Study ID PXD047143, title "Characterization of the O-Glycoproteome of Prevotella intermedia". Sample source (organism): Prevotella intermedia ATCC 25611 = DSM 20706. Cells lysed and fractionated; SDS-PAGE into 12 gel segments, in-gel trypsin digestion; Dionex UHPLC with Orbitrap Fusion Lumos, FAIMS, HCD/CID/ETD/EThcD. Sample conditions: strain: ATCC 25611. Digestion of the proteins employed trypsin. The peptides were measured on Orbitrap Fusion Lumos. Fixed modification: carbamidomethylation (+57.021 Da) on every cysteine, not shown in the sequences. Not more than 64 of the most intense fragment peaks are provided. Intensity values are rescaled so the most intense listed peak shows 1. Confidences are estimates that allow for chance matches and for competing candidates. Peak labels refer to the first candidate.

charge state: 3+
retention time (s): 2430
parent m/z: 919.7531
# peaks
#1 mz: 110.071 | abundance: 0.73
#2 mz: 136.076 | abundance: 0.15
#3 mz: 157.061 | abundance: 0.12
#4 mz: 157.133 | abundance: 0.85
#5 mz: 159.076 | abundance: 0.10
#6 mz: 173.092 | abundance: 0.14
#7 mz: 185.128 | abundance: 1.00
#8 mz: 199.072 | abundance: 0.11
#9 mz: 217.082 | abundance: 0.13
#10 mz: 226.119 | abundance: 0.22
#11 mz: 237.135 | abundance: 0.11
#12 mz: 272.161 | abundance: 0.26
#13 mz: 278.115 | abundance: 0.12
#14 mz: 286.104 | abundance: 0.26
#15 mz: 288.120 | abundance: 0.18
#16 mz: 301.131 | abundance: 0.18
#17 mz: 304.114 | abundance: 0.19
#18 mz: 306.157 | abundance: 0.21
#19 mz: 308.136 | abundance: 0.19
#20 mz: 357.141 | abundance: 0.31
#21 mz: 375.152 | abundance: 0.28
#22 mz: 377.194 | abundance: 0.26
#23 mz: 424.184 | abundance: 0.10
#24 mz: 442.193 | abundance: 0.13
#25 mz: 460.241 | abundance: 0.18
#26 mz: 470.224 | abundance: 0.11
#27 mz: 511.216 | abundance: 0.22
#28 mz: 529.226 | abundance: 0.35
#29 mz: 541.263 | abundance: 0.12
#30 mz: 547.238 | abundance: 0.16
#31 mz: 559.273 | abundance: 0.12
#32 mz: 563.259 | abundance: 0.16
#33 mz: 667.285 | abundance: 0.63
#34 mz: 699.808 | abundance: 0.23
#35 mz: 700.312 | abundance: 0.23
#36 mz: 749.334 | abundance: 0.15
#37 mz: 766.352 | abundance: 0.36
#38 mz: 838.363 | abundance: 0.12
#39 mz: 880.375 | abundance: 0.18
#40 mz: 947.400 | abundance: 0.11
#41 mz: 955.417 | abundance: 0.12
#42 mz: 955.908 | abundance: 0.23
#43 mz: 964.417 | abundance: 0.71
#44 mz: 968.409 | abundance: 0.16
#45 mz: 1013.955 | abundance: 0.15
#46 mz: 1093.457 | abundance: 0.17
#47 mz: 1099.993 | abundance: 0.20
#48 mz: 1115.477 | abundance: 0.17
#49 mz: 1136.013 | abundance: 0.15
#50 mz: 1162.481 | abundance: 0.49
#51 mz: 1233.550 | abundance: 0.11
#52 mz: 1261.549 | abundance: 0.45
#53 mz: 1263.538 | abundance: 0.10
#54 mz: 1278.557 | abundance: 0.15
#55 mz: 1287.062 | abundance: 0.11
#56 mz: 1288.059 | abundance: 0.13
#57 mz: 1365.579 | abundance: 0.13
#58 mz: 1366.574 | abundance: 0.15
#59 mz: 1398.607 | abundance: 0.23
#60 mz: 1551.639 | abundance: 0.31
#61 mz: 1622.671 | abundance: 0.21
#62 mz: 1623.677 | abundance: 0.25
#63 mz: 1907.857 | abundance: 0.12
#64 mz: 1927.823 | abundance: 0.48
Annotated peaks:
y5 667.29
y6 +V 766.35
y8 +SD 968.41
y9 +F 1115.48
y10 +Y 1278.56
y11 +S 1365.58
y13 +GE 1551.64
y14 +A 1622.67
y15(2+) +H 880.38
y17 +PA 1927.82
y17(2+) 964.42
y18(2+) +V 1013.96
y20(2+) +TA 1099.99
y24(2+) 1287.06
b2 +IA 185.13
b3 +S 272.16
b6 +SEA 559.27
y6-17 749.33
y17-18(2+) 955.42
y17-17(2+) 955.91
b5-18 470.22
b6-18 541.26
b25-17(2+) 1288.06
a2 157.13
int AS 159.08
int AT 173.09
int SE-18 199.07
int SE 217.08
int VH 237.14
int YN 278.12
int SSE-18 286.10
int SEA 288.12
int HY 301.13
int SSE 304.11
int PAH 306.16
int ASSE 375.15
int PAHA 377.19
int PAHAGE 563.26
immonium H 110.07
immonium Y 136.08
y11 13C 1366.57
y14 13C 1623.68
Leading candidate: IASSEATAVPAHAGESYFSDVHYNSF (confident)
Modified residues: none; Elemental formula: C123H173N31O42; Theoretical neutral mass: 2756.2354 Da; Matched intensity: 70%; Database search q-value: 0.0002; Neutral mass: 2756.237 Da; Specificity: one end was not made by the enzyme